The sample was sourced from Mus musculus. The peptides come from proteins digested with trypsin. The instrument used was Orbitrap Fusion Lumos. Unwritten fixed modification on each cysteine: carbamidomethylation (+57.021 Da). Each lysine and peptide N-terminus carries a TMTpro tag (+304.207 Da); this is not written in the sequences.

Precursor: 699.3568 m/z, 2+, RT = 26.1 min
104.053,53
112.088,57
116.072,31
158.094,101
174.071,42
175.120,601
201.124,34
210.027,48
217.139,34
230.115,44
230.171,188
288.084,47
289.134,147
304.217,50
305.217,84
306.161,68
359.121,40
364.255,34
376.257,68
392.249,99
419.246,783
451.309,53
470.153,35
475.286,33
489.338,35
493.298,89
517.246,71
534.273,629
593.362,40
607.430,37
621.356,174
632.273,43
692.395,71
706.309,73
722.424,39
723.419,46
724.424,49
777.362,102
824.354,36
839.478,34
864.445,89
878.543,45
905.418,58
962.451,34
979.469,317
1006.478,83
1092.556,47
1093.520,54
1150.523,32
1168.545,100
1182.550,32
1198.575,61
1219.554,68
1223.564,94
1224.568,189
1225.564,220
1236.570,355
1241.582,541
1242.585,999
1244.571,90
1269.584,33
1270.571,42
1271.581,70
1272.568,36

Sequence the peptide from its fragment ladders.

Precursor m/z = 699.3568, charge = 2+, neutral mass = 1396.699 Da.

y series read C-terminus first; origin at water plus a proton (19.018):
y1 175.120: +156.102 = R
y2 306.161: +131.041 = M
y3 419.246: +113.085 = L/I
y4 534.273: +115.027 = D
y 777.362: +243.089 = perhaps D + Q, or E + N, or G + W (order unknown)
y 905.418: +128.056 = Q
Last y -> MH+ (whole peptide): 492.29 = perhaps G + M, or S + T, after taking off the terminal +304.21 (order unknown)

From the N-terminus, the b series, with one proton (1.007) as its origin:
b1 392.249: +391.242 = S with the terminal +304.21
b2 493.298: +101.049 = T
b3 621.356: +128.058 = Q
b4 692.395: +71.039 = A
b6 864.445: +172.050 = perhaps D + G (order unknown)
b7 979.469: +115.024 = D
b8 1092.556: +113.087 = L/I
What is left from the last b ion to MH+ less water: 287.14 = perhaps M + R, or T + W (order unknown)

Partial sequence: STQA{172.050}DLMR. Read L as L or I.

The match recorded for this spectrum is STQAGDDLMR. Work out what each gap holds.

172.050 Da is GD, whose residues add up to 172.048.
Calculated mass 1396.694 Da; observed 1396.699 Da.

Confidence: 99%
Peak assignments: 175.12 is y1, 306.16 is y2, 419.25 is y3, 534.27 is y4, 777.36 is y7, 905.42 is y8, 392.25 is b1, 493.30 is b2, 621.36 is b3, 692.40 is b4, 864.45 is b6, 979.47 is b7, 1092.56 is b8, 158.09 is y1-NH3, 289.13 is y2-NH3, 517.25 is y4-NH3, 632.27 is y5-NH3, 475.29 is b2-H2O, 962.45 is b7-NH3, 364.26 is a1, 593.36 is a3, 230.12 is TQ internal, 288.08 is GDD internal, 359.12 is AGDD internal, 104.05 is immonium M, 112.09 is immonium R-NH3, 305.22 is tag ion